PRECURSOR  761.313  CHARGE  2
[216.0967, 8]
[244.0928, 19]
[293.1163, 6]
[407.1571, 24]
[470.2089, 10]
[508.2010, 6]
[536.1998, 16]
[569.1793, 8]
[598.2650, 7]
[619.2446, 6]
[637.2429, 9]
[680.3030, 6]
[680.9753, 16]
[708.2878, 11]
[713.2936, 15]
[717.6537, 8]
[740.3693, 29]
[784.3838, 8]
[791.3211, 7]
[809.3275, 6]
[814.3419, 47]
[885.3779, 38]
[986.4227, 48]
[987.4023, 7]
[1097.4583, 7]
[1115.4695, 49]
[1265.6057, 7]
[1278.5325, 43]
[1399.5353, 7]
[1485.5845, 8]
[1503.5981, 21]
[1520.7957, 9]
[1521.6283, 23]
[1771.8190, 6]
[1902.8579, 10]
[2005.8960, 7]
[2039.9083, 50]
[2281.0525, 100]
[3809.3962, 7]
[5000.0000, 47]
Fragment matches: 216.0967 [a2], 244.0928 [b2], 293.1163 [internal EY], 407.1571 [b3], 470.2089 [y3], 508.2010 [a4], 536.1998 [b4], 598.2650 [y4], 637.2429 [b5], 708.2878 [b6], 713.2936 [y5], 791.3211 [b7-H2O], 809.3275 [b7], 814.3419 [y6], 885.3779 [y7], 986.4227 [y8], 1097.4583 [y9-H2O], 1115.4695 [y9], 1278.5325 [y10], 1521.6283 [p]
Match: NEYETATDQYC(+57.02)K
Assignment confidence: confident
Modifications: carbamidomethylation on C11 | Theoretical neutral mass: 1520.6089 Da | Explained intensity: 52% | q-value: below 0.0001 | Measured neutral mass: 1520.611 Da | Residues whose order the peaks leave open: N1-E2, Y10-K12
Looks chimeric with: IQHMLHIC(+57.02)SEHFDNKDEK, charge 3, m/z 761.02; its peaks: 1771.8190 [y14], 1902.8579 [y15], 2005.8960 [b16], 2039.9083 [y16]

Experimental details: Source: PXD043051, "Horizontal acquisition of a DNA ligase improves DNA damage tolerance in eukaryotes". Derived from Adineta vaga. Conditions of this sample: material: whole animal soluble protein extract. Protein cleavage by trypsin. MS instrument: timsTOF Pro.